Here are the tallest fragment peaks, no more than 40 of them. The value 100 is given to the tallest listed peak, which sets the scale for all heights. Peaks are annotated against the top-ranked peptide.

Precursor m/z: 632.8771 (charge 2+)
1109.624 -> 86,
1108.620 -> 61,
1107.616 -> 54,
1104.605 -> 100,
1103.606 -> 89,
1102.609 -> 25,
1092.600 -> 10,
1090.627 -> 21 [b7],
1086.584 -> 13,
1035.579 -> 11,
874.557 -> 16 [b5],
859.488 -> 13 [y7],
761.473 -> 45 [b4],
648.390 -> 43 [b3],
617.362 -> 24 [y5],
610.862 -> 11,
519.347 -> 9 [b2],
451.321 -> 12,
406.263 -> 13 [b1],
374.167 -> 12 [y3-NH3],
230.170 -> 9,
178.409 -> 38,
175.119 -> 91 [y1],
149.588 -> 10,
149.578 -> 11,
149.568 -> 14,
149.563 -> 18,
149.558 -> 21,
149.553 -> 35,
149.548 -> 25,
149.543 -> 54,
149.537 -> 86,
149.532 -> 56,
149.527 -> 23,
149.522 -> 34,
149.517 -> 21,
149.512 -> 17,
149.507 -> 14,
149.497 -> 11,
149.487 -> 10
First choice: [TMTpro]-TIEIITDR
Chance of being right: 0.99
Close rivals: none in contention
Modifications: a TMTpro tag on the N-terminus; Elemental formula: C49[13C]7H98N12[15N]2O18; Calculated monoisotopic mass: 1263.7359 Da; Share of listed intensity explained: 23%; Cleavages seen: 6 of 7; Source protein: Heterogeneous nuclear ribonucleoproteins A2/B1 (HNRNPA2B1, P22626); Location: 140-147; Neutral mass: 1263.740 Da; Order not shown by the fragments: T6-D7

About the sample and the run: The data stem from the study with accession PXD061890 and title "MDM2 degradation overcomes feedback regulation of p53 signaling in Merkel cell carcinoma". In terms of species, the sample is from Homo sapiens. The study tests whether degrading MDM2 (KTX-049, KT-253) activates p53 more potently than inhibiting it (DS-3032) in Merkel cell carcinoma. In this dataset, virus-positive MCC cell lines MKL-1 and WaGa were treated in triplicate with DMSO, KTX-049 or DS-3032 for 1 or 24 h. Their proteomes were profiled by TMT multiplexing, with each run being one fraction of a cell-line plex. Enzymatic digestion was performed using trypsin. The mass spectrometer used was Orbitrap Fusion Lumos, with HCD as the fragmentation method.